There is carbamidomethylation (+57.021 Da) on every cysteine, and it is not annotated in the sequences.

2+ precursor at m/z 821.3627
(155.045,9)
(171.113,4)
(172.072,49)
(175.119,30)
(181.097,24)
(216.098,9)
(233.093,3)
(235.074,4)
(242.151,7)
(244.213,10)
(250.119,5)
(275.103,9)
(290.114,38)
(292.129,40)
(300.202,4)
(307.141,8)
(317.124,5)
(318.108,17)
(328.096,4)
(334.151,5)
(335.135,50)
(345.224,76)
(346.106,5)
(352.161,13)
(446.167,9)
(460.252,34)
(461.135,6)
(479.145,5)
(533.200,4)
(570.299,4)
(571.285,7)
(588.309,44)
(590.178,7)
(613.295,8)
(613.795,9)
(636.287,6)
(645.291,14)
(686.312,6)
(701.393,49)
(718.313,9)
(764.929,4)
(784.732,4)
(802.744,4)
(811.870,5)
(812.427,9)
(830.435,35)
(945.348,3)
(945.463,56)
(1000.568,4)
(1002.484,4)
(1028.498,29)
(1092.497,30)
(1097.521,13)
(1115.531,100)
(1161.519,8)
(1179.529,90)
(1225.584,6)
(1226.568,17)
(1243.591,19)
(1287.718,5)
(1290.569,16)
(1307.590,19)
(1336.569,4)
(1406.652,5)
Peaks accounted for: [(175.119, "y1"), (345.224, "y3"), (460.252, "y4"), (588.309, "y5"), (701.393, "y6"), (830.435, "y7"), (945.463, "y8"), (1092.497, "y9"), (1179.529, "y10"), (1307.590, "y11"), (172.072, "b2"), (335.135, "b3"), (570.299, "y5-18"), (571.285, "y5-17"), (812.427, "y7-18"), (1028.498, "y9-64"), (1115.531, "y10-64"), (1161.519, "y10-18"), (1243.591, "y11-64"), (1290.569, "y11-17"), (645.291, "y11-18(2+)"), (1406.652, "y12-64"), (155.045, "b2-17"), (317.124, "b3-18"), (318.108, "b3-17"), (446.167, "b4-17"), (533.200, "b5-17"), (307.141, "a3"), (171.113, "int. GL"), (216.098, "int. QS"), (235.074, "int. SM[Oxidation]"), (242.151, "int. LQ"), (292.129, "int. YQ"), (479.145, "int. SM[Oxidation]DE")]
Putative IDs:
  GNYQSM[Oxidation]DELQDGLR, 0.99
Formula: C66H104N20O27S
Calculated mass: 1640.7100 Da
Precursor mass error: +0.5 ppm
Backbone bonds with an ion: 11 of 13
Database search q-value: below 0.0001
Neutral mass: 1640.711 Da

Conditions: This sample is of Entamoeba histolytica HM-1:IMSS origin. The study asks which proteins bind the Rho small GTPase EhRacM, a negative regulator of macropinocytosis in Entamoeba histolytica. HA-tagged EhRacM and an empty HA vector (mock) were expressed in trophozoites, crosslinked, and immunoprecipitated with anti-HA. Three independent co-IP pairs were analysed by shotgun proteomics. The sample: strain: HM-1:IMSS; material: trophozoites; genotype: HA-EhRacM overexpression; treatment: DSP crosslinking; medium: BIS medium; extract: anti-HA co-immunoprecipitation eluate. The sample was digested using trypsin. Spectrometer: Orbitrap Fusion Lumos.